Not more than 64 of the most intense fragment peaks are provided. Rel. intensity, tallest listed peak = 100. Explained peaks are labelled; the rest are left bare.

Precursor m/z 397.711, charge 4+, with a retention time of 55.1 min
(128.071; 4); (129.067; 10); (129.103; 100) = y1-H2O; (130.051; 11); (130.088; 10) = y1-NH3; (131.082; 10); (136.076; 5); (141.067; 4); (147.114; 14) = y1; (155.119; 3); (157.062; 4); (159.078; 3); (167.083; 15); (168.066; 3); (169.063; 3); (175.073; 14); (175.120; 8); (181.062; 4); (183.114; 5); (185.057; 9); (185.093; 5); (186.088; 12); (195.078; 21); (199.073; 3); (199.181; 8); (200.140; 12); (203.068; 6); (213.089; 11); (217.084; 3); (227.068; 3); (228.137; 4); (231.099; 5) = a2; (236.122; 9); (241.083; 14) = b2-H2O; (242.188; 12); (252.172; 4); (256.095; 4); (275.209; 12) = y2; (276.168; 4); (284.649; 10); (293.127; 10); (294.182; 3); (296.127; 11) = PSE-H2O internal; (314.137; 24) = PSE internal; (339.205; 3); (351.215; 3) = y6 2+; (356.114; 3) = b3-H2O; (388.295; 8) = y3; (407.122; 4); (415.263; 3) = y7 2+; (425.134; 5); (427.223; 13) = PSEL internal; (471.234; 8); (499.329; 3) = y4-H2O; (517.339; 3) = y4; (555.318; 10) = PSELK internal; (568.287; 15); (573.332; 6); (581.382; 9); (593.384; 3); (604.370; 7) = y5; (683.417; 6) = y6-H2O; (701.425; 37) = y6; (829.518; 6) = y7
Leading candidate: EEDSANLKPSELKK [near certain, 99%]
PTMs: none | Calculated mass: 1586.8152 Da | Intensity explained: 48% | Bonds covered: 7 of 13 | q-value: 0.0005 | Protein match: CD2-associated protein (CD2AP, Q9Y5K6) | Residues: 524-537 | Organism: Homo sapiens | Order not fixed by the main ion series: E1-L7

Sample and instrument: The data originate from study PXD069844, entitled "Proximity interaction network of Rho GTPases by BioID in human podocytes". In terms of species, the sample is from Homo sapiens. Digestion of the proteins employed trypsin. These spectra were measured on Orbitrap Fusion.